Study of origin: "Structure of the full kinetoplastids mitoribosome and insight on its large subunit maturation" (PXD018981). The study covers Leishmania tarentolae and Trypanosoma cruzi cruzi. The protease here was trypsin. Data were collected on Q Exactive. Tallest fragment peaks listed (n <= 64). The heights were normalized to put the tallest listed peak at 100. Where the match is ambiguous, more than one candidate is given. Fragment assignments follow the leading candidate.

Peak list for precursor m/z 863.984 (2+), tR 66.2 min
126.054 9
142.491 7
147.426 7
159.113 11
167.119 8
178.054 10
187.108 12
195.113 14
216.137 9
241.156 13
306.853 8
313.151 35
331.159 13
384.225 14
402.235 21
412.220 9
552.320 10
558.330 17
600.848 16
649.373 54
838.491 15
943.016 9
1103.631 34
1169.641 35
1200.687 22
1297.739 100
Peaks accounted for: 838.49 (y9); 1103.63 (y12 +PPA); 552.32 (y12^2); 1200.69 (y13 +P); 600.85 (y13^2); 1297.74 (y14 +P); 649.37 (y14^2); 187.11 (b2 +SV); 331.16 (b4 +SG); 313.15 (b4-H2O); 412.22 (b5-H2O); 159.11 (a2); 167.12 (internal-PP-CO); 195.11 (internal-PP)
ID: SVSGVPPPPAPPVGGAGRK
Match confidence: 90%
Formula: C77H127N23O22; Theoretical neutral mass: 1725.9526 Da; Matched intensity: 69%; Cleavages seen: 6 of 18; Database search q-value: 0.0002